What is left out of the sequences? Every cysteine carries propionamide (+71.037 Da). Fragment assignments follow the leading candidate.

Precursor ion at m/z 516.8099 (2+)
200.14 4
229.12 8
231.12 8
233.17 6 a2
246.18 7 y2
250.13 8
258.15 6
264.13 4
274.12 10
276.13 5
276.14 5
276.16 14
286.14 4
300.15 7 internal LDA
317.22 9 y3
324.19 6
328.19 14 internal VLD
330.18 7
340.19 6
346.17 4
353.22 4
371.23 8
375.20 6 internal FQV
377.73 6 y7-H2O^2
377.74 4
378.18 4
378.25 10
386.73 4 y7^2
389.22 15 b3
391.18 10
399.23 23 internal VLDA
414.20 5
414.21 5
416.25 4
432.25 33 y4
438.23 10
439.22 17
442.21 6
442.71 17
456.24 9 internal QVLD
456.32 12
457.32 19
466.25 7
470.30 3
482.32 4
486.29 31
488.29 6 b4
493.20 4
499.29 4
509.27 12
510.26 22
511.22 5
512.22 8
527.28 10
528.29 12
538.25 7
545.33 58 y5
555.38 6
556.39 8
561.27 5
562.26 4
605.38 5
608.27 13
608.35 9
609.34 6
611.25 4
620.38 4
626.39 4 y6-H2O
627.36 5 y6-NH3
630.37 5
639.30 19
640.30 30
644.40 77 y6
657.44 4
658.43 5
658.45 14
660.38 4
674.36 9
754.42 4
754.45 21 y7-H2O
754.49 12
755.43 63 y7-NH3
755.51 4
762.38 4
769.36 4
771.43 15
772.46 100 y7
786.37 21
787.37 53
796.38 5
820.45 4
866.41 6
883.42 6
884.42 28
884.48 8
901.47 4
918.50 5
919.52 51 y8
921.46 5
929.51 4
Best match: IFQVLDAVK 0.99
Elemental formula: C49H81N11O13
Mass error: +3.6 ppm
Backbone bonds with an ion: 7 of 8
Protein: Calcium/calmodulin-dependent protein kinase type 1 (CAMK1, Q14012)
Protein positions: 122-130
Neutral mass: 1031.605 Da
Termini: one end was not made by the enzyme
Order not shown by the fragments: V8-K9

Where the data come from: Derived from Homo sapiens. Experimental condition: material: cerebral cortex; clinical group: chronic traumatic encephalopathy; extract: sarkosyl-insoluble fraction. Protein cleavage by trypsin. The instrument was timsTOF Pro.